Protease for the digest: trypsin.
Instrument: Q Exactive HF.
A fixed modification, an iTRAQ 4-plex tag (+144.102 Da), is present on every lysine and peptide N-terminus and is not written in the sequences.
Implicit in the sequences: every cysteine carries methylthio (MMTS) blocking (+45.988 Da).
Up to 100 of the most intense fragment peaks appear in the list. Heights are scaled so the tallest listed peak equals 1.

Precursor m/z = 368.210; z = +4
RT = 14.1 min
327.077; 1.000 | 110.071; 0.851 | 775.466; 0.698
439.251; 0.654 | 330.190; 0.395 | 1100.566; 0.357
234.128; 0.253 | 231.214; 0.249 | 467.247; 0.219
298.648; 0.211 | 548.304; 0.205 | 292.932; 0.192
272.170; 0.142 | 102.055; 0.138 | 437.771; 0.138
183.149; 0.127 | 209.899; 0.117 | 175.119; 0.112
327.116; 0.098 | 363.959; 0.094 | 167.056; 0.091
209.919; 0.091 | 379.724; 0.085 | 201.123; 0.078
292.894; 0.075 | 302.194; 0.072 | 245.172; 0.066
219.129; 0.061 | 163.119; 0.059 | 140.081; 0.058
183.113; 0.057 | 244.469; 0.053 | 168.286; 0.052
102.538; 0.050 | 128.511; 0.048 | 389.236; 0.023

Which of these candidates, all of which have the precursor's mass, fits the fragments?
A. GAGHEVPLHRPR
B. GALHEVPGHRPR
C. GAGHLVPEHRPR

Candidate A. Matched b and y ions: 8 for A, 2 for B and 5 for C.

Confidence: 99%
Peak identities:
175.119,y1+
272.170,y2+
775.466,y6+
437.771,y7++
330.190,b3+
467.247,b4+
234.128,b4++
298.648,b5++
548.304,y4-NH3+
379.724,y6-NH3++
245.172,a2+
302.194,a3+
439.251,a4+
363.959,prec-NH3++++
102.055,E immonium
110.071,H immonium